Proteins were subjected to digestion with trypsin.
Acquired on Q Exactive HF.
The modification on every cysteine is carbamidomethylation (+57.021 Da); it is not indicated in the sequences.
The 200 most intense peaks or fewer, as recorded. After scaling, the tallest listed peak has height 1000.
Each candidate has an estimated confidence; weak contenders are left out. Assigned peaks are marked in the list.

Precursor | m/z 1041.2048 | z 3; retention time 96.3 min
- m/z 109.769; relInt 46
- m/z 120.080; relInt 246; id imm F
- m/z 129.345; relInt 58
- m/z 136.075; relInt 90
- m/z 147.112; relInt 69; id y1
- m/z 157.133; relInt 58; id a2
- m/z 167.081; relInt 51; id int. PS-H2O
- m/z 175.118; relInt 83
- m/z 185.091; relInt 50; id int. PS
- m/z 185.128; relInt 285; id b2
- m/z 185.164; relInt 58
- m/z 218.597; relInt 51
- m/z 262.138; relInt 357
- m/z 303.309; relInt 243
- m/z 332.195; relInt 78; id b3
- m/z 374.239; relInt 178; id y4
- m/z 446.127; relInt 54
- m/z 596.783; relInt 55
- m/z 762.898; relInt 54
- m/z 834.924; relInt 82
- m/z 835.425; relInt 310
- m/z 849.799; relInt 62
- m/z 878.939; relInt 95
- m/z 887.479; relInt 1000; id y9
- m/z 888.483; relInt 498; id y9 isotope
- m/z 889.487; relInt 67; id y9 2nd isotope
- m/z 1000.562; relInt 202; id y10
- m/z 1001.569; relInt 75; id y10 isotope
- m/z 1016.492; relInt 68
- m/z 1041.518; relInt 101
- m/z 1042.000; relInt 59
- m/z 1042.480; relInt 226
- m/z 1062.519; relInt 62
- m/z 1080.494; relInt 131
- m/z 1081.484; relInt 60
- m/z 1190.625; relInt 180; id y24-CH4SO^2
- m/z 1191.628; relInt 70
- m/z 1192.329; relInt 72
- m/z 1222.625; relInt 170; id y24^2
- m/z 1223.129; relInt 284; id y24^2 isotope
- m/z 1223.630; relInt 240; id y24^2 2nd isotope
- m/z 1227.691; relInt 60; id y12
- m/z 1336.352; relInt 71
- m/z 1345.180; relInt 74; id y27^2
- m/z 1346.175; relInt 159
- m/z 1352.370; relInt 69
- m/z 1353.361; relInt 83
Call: IAFTGSTPVGSHIM[Oxidation]HAAAENIIPSTVELGGK
Confidence: 90%
Mods: oxidation on M14 | Formula: C137H221N37O44S | Precursor error: +0.4 ppm | Explained intensity: 57% | Bonds covered: 9 of 30 | Order taken from the database: I1-A2, G5-T7, P8-E19, N20-I21, P23-E27, L28-G30